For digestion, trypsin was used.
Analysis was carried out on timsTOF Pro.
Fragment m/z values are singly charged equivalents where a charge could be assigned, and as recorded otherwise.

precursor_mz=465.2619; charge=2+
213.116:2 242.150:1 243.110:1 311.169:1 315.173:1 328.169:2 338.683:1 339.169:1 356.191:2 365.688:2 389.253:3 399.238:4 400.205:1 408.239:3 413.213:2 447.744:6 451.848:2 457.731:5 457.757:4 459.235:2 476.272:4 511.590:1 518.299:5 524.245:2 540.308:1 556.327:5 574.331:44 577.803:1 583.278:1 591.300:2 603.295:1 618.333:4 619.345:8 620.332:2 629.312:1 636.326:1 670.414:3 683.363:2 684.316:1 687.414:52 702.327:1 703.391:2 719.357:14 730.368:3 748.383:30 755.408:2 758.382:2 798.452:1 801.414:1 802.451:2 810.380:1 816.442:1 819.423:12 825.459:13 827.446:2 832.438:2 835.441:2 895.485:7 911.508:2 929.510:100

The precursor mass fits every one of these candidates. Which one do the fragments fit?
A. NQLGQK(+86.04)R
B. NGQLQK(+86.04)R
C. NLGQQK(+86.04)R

A, namely NQLGQK(+86.04)R.

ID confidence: very likely, 90%
Peak identities: 243.110 b_2, 339.169 b_3-17, 356.191 b_3, 389.253 y_2, 408.239 y_6^2, 413.213 b_4, 524.245 b_5-17, 574.331 y_4, 687.414 y_5, 755.408 b_6, 798.452 y_6-17, 929.510 parent